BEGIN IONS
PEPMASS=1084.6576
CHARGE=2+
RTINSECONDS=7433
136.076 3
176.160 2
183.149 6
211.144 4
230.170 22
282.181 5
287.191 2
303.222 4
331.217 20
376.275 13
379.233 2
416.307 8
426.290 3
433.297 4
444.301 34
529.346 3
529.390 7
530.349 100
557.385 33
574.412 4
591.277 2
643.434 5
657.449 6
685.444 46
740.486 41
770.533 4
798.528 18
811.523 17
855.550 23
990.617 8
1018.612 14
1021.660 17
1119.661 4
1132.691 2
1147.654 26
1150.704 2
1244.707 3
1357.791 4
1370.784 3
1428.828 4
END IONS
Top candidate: (tmt)-TLIQLGYEPIAPLPGK(tmt)
How sure: confident, 99%
Modified residues: a TMT 6/10/11-plex tag on the N-terminus and a TMT 6/10/11-plex tag on K16
Elemental formula: C97[13C]8H172N20[15N]2O26
Error: -0.7 ppm
Share of listed intensity explained: 98%
Bond coverage: 15 of 15
From protein: LD43650p (Mtch, Q9V3Y4)
Protein positions: 39-54
Residues whose order the peaks leave open: none
Ion assignments: 136.076 = Imm-Y | 183.149 = int PI-CO | 211.144 = int PI | 230.170 = cleaved tag | 282.181 = int PIA | 303.222 = a1 | 331.217 = b1 | 376.275 = y1 | 379.233 = int PIAP | 416.307 = a2 | 426.290 = b2-H2O | 433.297 = y2 | 444.301 = b2 | 529.390 = a3 | 530.349 = y3 | 557.385 = b3 | 643.434 = y4 | 657.449 = a4 | 685.444 = b4 | 740.486 = y5 | 770.533 = a5 | 798.528 = b5 | 811.523 = y6 | 855.550 = b6 | 990.617 = a7 | 1018.612 = b7 | 1021.660 = y8 | 1119.661 = a8 | 1132.691 = y9-H2O | 1147.654 = b8 | 1150.704 = y9 | 1244.707 = b9 | 1357.791 = b10 | 1370.784 = y11 | 1428.828 = b11

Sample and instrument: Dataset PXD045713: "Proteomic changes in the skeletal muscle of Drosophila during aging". Biological source: Drosophila melanogaster. The sample: run type: fraction series; strain: w1118; material: thorax (skeletal muscle), male; mixed conditions: age 1 week and 8 weeks; fraction: 10. The enzyme used for digestion was trypsin. The peptide ions were fragmented by HCD; the mass spectrometer was Orbitrap Fusion.